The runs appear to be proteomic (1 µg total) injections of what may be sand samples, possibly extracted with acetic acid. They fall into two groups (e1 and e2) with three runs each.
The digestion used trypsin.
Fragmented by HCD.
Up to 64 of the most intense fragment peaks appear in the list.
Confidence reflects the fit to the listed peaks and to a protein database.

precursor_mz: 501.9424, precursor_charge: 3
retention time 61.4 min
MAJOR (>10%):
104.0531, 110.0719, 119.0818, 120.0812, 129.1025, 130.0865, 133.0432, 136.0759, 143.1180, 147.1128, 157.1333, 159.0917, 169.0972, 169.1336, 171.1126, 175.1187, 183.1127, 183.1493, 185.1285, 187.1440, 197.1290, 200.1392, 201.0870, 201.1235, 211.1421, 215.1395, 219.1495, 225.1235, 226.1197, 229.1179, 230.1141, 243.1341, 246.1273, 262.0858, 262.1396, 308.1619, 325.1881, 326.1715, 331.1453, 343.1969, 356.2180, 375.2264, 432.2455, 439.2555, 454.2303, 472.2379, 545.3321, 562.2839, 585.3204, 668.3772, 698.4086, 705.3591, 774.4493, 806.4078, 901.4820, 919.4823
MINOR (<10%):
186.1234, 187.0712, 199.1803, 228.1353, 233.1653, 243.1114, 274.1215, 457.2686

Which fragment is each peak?
243.1341 -> b2; 215.1395 -> a2; 432.2455 -> y4; 705.3591 -> y6; 129.1025 -> y1-H2O; 147.1128 -> y1; 262.1396 -> y2; 806.4078 -> y7; 545.3321 -> y5; 133.0432 -> immonium C(cam); 230.1141 -> TQ internal; 331.1453 -> C(+57.02)LG internal; 130.0865 -> y1-NH3; 246.1273 -> C(+57.02)L-CO internal; 585.3204 -> b5; 325.1881 -> ITQ-H2O internal; 201.1235 -> LD-CO internal; 375.2264 -> y3; 143.1180 -> LG-CO internal; 343.1969 -> ITQ internal; 356.2180 -> b3; 439.2555 -> b4-H2O; 171.1126 -> LG internal; 229.1179 -> LD internal; 472.2379 -> EITQ internal; 262.0858 -> TC(+57.02) internal; 225.1235 -> b2-H2O; 901.4820 -> y8-H2O; 698.4086 -> b6; 274.1215 -> C(+57.02)L internal; 457.2686 -> b4

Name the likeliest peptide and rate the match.
IEITQLTC(+57.02)LGLDK
ID confidence: secure, 99%
Other candidates: none

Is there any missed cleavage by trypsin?
The peptide contains none.

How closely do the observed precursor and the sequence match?
The calculated m/z equals 501.9411; accordingly, the error equals +2.6 ppm.